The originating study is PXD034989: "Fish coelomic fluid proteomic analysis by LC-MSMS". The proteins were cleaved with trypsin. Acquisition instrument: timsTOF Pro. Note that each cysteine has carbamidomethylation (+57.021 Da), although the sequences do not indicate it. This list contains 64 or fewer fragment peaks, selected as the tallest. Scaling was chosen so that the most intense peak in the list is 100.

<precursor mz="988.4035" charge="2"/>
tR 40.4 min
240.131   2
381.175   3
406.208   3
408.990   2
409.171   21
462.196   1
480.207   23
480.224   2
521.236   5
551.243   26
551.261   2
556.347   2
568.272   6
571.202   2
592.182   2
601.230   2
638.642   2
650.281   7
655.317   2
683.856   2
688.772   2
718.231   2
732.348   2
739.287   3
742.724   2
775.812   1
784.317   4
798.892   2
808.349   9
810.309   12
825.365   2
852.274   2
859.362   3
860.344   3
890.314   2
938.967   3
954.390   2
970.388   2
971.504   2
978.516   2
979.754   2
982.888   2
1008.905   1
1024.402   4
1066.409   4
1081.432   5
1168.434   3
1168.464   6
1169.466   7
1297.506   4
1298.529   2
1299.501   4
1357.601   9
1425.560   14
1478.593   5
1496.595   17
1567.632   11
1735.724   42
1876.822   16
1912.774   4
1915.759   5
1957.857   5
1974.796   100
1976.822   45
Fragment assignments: 406.208 = y_3 +CVK, 521.236 = y_4 +D, 650.281 = y_5 +E, 810.309 = y_6 +C, 1024.402 = y_8 +DV, 1081.432 = y_9 +G, 1168.464 = y_10 +S, 1297.506 = y_11 +E, 1425.560 = y_12 +Q, 1496.595 = y_13 +A, 1567.632 = y_14 +A, 784.317 = y_14++, 1735.724 = y_16 +PA, 409.171 = b_4, 480.207 = b_5 +A, 551.243 = b_6 +A, 808.349 = b_8 +QE, 1478.593 = y_13-H2O, 775.812 = y_14-NH3++, 859.362 = y_16-H2O++, 462.196 = b_5-H2O, 381.175 = a_4, 568.272 = int PAAAQE, 1169.466 = y_10 13C
Proposed sequence: (-17.03)-QEPAAAQESGDVCEDCVK
Probability correct: 99%
Modifications: cyclisation to pyroglutamate on the N-terminus
Monoisotopic mass: 1974.7935 Da
Precursor error: -0.5 ppm
Explained intensity: 49%
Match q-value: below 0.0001
Stretches of unproven order: Q1-E2, P3-A4, D11-V12, C16-K18